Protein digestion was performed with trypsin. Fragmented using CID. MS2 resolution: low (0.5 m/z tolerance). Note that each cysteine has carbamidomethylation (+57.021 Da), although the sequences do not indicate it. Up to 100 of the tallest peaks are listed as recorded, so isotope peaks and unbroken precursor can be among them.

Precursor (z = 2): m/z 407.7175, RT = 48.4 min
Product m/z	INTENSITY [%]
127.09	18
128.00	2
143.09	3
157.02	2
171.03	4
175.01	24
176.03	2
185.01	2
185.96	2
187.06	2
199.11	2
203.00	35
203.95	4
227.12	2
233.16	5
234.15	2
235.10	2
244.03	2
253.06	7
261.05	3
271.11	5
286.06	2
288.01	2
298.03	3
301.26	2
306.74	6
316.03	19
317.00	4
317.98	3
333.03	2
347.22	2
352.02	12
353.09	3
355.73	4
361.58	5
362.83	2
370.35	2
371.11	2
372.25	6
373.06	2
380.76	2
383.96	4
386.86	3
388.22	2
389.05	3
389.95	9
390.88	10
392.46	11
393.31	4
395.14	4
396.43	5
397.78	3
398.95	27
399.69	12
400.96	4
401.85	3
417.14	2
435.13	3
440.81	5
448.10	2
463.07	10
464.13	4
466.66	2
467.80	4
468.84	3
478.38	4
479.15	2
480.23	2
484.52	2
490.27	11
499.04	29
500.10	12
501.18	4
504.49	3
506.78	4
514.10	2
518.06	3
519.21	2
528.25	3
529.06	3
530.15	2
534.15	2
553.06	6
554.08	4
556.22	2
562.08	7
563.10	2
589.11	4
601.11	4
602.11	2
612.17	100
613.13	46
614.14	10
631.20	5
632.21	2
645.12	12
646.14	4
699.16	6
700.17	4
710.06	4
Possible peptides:
* AMLFVHP: 0.99
Modified residues: none | Theoretical neutral mass: 813.4207 Da | Error: -0.3 ppm | Share of listed intensity explained: 47% | Bond coverage: 5 of 6
Fragment ions:
ion	m/z
a2	175.01
b2	203.00
y2	253.06
a3	288.01
b3-H2O	298.03
b3	316.03
y3	352.02
y3 iso1	353.09
b4	463.07
y4	499.04
y4 iso1	500.10
b5	562.08
b5 iso1	563.10
y5	612.17
y5 iso1	613.13
b6	699.16